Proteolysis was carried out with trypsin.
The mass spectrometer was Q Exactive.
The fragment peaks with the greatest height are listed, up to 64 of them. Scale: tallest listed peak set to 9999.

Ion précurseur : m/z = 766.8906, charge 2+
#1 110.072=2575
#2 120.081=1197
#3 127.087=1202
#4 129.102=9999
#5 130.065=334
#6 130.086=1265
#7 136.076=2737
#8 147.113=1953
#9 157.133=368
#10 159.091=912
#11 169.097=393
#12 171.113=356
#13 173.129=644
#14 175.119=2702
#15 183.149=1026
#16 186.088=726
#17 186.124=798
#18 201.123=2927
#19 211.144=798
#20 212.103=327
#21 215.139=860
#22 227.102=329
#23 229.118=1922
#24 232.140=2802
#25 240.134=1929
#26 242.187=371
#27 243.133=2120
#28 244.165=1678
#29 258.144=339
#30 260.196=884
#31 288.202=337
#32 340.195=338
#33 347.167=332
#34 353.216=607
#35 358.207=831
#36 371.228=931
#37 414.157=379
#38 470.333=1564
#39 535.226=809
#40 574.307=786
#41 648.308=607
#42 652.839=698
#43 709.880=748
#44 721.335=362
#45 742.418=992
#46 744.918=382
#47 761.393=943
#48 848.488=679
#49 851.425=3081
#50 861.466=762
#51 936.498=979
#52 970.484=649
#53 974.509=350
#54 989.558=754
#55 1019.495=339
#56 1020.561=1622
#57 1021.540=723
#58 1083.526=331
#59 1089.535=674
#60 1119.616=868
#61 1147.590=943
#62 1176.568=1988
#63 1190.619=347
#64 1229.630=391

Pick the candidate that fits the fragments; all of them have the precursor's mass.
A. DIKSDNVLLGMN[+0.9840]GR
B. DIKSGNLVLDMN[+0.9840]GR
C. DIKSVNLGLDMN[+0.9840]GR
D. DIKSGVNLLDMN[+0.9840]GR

A.

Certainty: 0.99
Ions assigned: {"175.119": "y1", "232.140": "y2", "347.167": "y3", "535.226": "y5", "648.308": "y6", "761.393": "y7", "974.509": "y9", "1089.535": "y10", "1176.568": "y11", "652.839": "y12(2+)", "229.118": "b2", "201.123": "a2"}